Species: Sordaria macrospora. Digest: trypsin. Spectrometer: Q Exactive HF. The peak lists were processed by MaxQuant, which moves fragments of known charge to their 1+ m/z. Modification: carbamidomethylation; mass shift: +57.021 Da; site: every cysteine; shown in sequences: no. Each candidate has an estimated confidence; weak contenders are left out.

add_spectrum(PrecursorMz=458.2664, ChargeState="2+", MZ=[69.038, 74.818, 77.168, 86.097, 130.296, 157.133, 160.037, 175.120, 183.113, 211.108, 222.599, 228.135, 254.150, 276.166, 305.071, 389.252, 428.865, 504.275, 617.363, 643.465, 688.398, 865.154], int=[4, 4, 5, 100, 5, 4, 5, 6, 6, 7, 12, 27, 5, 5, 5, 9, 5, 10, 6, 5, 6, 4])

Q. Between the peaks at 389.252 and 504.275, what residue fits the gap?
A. The gap equals 115.023 and corresponds to aspartate (D), which has a residue mass of 115.027.

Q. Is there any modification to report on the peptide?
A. Modifications to report: none.

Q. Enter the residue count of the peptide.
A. Residues: 8.

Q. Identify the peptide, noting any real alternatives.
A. LNALDLTR
Est. probability: 99%
Not ruled out: -

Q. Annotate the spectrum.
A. 175.120 (y1) | 276.166 (y2) | 389.252 (y3) | 504.275 (y4) | 617.363 (y5) | 688.398 (y6) | 228.135 (b2) | 211.108 (b2-NH3) | 86.097 (immonium L/I)

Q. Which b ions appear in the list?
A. b2.

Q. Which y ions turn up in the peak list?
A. y1, y2, y3, y4, y5 and y6.